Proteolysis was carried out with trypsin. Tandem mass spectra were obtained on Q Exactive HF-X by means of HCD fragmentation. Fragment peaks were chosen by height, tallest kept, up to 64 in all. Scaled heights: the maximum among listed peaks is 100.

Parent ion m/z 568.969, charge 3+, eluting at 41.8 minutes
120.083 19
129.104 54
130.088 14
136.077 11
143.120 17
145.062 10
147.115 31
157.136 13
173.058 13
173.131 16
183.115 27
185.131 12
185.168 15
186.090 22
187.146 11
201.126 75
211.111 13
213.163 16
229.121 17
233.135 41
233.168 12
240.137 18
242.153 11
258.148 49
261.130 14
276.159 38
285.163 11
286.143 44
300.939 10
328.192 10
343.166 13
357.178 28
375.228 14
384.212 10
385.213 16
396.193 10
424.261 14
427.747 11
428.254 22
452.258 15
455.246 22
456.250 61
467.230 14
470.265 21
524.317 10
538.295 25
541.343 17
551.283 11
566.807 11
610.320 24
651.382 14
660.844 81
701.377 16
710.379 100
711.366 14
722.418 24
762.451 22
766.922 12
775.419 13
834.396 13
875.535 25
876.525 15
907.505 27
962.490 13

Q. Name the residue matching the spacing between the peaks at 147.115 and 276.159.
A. The interval measures 129.044 and matches glutamate (E), residue mass 129.043.

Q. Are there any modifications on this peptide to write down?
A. Yes: deamidation on N1.

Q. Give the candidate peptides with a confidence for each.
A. N[+0.9840]GIVTSAVKDAEKDEK (confidence 0.98)

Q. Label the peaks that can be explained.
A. y1-H2O = 129.104; y1-NH3 = 130.088; a2 = 145.062; y1 = 147.115; b2 = 173.058; a3 = 258.148; y2 = 276.159; b3 = 286.143; b4 = 385.213; y10(2+) = 566.807; y11(2+) = 610.320; y12(2+) = 660.844; y13-H2O(2+) = 701.377; y13(2+) = 710.379; y14(2+) = 766.922; y7 = 834.396; y8 = 962.490

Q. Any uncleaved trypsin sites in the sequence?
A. The count is 2, after K9 and K13.

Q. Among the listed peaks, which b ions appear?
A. b2, b3 and b4.

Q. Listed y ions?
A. y1, y2, y7, y8, y10, y11, y12, y13 and y14.

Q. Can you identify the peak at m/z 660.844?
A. That peak, m/z 660.844, is y12(2+): the last 12 residues (TSAVKDAEKDEK), charge 2+.